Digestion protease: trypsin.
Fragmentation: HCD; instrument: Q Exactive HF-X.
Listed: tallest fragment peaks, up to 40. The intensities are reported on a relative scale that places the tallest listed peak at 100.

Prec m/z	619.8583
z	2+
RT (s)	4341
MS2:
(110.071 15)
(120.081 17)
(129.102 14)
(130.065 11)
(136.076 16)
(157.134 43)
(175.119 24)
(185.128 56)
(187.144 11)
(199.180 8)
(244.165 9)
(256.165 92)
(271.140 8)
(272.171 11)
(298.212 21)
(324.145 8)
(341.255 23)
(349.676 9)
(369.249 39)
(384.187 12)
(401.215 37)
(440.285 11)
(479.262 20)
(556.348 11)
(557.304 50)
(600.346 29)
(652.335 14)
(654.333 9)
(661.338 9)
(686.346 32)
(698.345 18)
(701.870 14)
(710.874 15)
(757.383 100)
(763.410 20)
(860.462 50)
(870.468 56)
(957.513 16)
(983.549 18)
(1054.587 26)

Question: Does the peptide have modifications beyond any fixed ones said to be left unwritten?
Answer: None.

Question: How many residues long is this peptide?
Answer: Its length is 12 residues.

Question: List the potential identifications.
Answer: AIALIAEGVPER, almost certain, 99%

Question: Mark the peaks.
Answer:
757.383	y7
256.165	b3
870.468	y8
185.128	b2
557.304	y5
157.134	a2
369.249	b4
401.215	y3
686.346	y6
1054.587	y10
175.119	y1
341.255	a4
298.212	int. IAL
983.549	y9
384.187	y3-17

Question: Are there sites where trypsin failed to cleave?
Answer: Missed sites: 0.

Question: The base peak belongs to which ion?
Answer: m/z 757.383, ion y7, the last 7 residues (AEGVPER), charge 1+.

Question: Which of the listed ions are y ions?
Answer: y1, y3, y5, y6, y7, y8, y9 and y10.

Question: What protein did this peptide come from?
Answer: ATP-citrate synthase (ACL1, A0A0K0NLA0), residues 636 to 647 (other genes whose proteins hold it: 1).